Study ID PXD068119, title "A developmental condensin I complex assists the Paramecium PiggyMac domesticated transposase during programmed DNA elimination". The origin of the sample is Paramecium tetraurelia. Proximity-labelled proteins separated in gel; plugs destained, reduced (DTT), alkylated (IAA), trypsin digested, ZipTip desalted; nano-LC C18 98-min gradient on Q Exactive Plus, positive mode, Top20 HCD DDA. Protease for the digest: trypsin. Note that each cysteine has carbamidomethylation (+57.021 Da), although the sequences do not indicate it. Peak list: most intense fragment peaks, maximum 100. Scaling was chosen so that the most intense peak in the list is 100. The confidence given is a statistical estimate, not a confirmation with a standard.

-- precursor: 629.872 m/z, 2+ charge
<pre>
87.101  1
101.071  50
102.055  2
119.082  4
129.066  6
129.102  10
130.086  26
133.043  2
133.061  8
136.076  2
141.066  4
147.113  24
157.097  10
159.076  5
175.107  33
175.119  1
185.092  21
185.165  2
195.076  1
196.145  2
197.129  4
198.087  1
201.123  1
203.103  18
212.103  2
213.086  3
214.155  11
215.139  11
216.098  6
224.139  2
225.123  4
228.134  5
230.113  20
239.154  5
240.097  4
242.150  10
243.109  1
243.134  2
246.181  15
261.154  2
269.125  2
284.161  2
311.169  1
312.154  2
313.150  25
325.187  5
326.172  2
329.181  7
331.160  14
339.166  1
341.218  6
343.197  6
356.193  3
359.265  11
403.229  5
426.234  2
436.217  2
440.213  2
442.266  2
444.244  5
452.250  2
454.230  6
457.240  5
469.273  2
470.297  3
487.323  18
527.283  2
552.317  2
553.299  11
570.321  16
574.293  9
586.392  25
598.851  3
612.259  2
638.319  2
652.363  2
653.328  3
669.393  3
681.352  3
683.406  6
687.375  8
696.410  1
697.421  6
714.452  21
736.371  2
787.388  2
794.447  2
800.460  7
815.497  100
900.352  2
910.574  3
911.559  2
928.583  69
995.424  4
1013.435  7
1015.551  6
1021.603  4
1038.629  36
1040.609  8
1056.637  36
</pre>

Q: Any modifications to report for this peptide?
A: No modifications to list.

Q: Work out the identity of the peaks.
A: 101.071 [imm. Q], 129.102 [y1-18], 130.086 [y1-17], 147.113 [y1], 175.107 [a2], 185.092 [b2-18], 197.129 [internal LT-18], 203.103 [b2], 212.103 [internal TQ-18], 214.155 [internal QL-28], 215.139 [internal LT], 228.134 [internal QV], 230.113 [internal TQ], 242.150 [internal QL], 246.181 [y2], 311.169 [internal TQV-18], 313.150 [b3-18], 325.187 [internal TQL-18], 329.181 [internal TQV], 331.160 [b3], 341.218 [internal VQI], 343.197 [internal TQL], 356.193 [internal QVQ], 359.265 [y3], 426.234 [b4-18], 442.266 [internal LTQV], 444.244 [b4], 457.240 [internal TQVQ], 470.297 [y4-17], 487.323 [y4], 527.283 [b5-18], 586.392 [y5], 697.421 [y6-17], 714.452 [y6], 815.497 [y7], 910.574 [y8-18], 911.559 [y8-17], 928.583 [y8], 1038.629 [y9-18], 1056.637 [y9]

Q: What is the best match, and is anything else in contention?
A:
- TTQLTQVQIVK - 99%

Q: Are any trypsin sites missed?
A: No, none.

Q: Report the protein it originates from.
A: RNA helicase (GSPATT00013345001, A0D4B2), residues 206 to 216 (other genes whose proteins hold it: 1).

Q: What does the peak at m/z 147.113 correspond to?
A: The m/z 147.113 peak is y1, meaning the last residue (K), charge 1+.